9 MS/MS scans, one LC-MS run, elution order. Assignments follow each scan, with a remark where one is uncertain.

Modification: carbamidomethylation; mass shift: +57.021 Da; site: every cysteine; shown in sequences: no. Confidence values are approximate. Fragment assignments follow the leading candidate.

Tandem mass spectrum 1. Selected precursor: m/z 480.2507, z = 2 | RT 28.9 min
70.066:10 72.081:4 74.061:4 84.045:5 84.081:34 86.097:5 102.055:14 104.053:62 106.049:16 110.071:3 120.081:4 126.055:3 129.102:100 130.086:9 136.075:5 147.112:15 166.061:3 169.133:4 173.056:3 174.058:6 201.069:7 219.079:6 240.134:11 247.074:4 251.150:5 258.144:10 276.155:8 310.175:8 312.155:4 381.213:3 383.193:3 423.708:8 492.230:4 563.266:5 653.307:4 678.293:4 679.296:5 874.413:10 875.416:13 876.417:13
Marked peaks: -
Assignment: unassigned

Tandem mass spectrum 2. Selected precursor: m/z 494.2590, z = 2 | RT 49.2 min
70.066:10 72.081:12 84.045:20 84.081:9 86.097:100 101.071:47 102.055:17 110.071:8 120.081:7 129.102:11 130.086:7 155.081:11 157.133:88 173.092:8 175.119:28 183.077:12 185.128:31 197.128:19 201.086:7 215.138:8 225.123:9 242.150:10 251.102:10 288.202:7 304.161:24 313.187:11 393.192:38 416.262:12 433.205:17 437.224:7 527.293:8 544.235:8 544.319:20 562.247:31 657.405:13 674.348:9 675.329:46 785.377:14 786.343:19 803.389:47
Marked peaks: 175.119 [y1 +R], 304.161 [y2 +E], 433.205 [y3 +E], 562.247 [y4 +E], 675.329 [y5 +L], 803.389 [y6 +Q], 185.128 [b2 +AL], 313.187 [b3 +Q], 544.235 [y4-H2O], 785.377 [y6-H2O], 393.192 [y6-H2O++], 157.133 [a2], 242.150 [internal LQ], 84.045 [Imm-E-H2O], 86.097 [Imm-L/I], 101.071 [Imm-Q], 102.055 [Imm-E]
Assignment: ALQLEEER (confidence 0.90)
Monoisotopic mass: 986.5033 Da

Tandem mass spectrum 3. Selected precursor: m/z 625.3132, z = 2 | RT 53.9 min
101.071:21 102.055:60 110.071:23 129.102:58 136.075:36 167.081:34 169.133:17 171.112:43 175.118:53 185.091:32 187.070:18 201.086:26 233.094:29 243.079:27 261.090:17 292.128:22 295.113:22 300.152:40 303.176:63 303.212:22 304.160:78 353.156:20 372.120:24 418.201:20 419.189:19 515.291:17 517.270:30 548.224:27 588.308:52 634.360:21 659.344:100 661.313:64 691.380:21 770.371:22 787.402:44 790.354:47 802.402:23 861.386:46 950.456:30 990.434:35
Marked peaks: 175.118 [y1 +R], 304.160 [y2 +E], 419.189 [y3 +D], 548.224 [y4 +E], 661.313 [y5 +L], 102.055 [Imm-E]
Assignment: TKAKCLEDER (confidence 0.75)

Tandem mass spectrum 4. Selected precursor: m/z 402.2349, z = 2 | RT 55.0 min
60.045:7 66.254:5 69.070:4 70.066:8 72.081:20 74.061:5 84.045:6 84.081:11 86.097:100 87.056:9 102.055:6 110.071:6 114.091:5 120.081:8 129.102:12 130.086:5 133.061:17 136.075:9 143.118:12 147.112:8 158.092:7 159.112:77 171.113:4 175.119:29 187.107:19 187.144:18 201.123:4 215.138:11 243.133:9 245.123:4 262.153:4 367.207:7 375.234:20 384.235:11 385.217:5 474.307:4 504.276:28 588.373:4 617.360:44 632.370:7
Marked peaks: 175.119 [y1 +R], 262.153 [y2 +S], 375.234 [y3 +L], 504.276 [y4 +E], 617.360 [y5 +I], 187.107 [b2 +SV], 158.092 [y1-NH3], 245.123 [y2-NH3], 60.045 [a1], 159.112 [a2], 201.123 [internal LS], 215.138 [internal IE-CO], 243.133 [internal IE], 72.081 [Imm-V], 84.045 [Imm-E-H2O], 86.097 [Imm-L/I], 102.055 [Imm-E]
Assignment: SVIELSR (confidence 0.85)
Monoisotopic mass: 802.4549 Da

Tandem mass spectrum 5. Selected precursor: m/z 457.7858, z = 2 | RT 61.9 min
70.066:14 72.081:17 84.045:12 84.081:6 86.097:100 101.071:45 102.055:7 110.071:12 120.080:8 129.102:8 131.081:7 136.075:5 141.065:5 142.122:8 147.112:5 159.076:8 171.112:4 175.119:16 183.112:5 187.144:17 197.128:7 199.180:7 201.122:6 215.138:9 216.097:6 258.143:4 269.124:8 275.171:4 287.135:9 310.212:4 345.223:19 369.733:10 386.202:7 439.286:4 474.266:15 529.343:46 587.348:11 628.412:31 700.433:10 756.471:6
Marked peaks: 147.112 [y1 +K], 275.171 [y2 +Q], 474.266 [y4 +AQ], 587.348 [y5 +L], 700.433 [y6 +L], 215.138 [b2 +LT], 129.102 [y1-H2O], 258.143 [y2-NH3], 386.202 [y3-NH3], 197.128 [b2-H2O], 310.212 [b3-H2O], 187.144 [a2], 84.045 [Imm-Q-NH3], 84.081 [Imm-K-NH3], 86.097 [Imm-L/I], 101.071 [Imm-Q]
Assignment: LTLLAQQK (confidence 0.90)
Monoisotopic mass: 913.5597 Da

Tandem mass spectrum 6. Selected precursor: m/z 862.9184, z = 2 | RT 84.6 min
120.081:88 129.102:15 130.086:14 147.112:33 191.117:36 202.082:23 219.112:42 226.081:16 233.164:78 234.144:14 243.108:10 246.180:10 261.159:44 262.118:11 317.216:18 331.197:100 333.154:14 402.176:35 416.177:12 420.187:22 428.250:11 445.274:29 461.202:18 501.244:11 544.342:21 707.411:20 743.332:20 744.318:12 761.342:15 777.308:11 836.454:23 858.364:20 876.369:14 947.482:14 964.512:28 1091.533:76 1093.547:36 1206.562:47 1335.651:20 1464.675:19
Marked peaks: -
Assignment: unidentified

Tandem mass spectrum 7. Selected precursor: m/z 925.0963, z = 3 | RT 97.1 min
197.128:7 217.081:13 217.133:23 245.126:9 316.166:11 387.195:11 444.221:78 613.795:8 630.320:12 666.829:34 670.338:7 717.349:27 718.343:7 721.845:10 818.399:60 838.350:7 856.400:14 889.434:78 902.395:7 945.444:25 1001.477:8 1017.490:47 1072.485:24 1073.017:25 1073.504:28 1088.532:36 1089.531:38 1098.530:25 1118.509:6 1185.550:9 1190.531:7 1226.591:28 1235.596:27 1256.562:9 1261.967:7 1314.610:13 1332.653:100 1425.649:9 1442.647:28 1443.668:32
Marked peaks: -
Assignment: no peptide assigned

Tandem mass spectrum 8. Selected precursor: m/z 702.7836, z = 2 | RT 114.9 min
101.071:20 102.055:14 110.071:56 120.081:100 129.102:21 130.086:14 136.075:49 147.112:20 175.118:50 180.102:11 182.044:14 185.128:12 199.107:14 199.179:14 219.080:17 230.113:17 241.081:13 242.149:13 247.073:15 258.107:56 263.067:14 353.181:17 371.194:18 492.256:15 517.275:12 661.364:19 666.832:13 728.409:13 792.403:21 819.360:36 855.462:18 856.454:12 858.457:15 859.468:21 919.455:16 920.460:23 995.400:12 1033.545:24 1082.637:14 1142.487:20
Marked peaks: -
Assignment: unassigned

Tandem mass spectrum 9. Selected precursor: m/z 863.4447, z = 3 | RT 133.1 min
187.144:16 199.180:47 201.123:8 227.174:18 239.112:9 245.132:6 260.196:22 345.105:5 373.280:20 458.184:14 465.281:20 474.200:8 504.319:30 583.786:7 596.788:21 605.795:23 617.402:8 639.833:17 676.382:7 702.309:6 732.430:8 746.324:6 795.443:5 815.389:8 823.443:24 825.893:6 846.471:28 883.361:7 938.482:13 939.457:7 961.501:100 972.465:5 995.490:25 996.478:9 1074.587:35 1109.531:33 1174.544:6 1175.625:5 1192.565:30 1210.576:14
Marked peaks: -
Assignment: none found

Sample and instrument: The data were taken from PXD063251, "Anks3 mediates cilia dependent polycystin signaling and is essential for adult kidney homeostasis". Source species: Mus musculus. Sample conditions: strain: Pkd1 flox/flox; Pax8rtTA; TetOCre; material: primary kidney cell culture; extract: anti-Anks3 immunoprecipitate, 75 kDa gel band. The protease used was trypsin. MS instrument: Q Exactive Plus.